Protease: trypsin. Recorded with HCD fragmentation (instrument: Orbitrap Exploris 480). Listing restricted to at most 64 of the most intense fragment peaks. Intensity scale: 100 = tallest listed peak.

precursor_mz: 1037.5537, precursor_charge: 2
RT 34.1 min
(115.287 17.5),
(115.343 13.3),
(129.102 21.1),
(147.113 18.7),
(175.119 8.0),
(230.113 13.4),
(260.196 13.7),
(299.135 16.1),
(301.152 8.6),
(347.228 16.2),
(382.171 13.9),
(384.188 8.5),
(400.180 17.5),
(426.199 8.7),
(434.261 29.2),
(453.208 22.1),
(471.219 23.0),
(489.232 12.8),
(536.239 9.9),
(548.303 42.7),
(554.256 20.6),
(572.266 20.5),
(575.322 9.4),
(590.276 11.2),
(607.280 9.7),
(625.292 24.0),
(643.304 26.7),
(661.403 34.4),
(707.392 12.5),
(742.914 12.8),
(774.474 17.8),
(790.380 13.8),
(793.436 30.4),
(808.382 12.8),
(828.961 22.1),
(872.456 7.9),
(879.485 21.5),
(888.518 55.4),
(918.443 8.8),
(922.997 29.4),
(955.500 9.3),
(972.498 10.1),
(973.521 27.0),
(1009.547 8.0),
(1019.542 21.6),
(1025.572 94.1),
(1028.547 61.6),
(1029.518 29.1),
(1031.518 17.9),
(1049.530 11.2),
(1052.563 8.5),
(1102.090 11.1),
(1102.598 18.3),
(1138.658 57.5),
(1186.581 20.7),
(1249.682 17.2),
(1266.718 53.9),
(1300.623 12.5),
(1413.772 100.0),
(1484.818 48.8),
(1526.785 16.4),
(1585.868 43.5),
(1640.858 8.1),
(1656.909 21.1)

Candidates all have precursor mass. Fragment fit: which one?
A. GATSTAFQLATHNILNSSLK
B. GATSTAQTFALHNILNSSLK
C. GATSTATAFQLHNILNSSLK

C, which is GATSTATAFQLHNILNSSLK.

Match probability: 99%
Fragment ions:
129.10 y1-18
147.11 y1
230.11 b3
260.20 y2
299.14 b4-18
347.23 y3
400.18 b5-18
434.26 y4
471.22 b6-18
489.23 b6
548.30 y5
572.27 b7-18
590.28 b7
643.30 b8-18
707.39 y12^2+
742.91 y13^2+
774.47 y7
790.38 b9-18
793.44 y14^2+
808.38 b9
828.96 y15^2+
879.49 y16^2+
888.52 y8
918.44 b10-18
923.00 y17^2+
955.50 b19-18^2+
973.52 y18^2+
1025.57 y9
1028.55 p-18^2+
1031.52 b11-18
1049.53 b11
1138.66 y10
1186.58 b12
1249.68 y11-17
1266.72 y11
1300.62 b13
1413.77 y12
1484.82 y13
1526.79 b15
1585.87 y14
1640.86 b16
1656.91 y15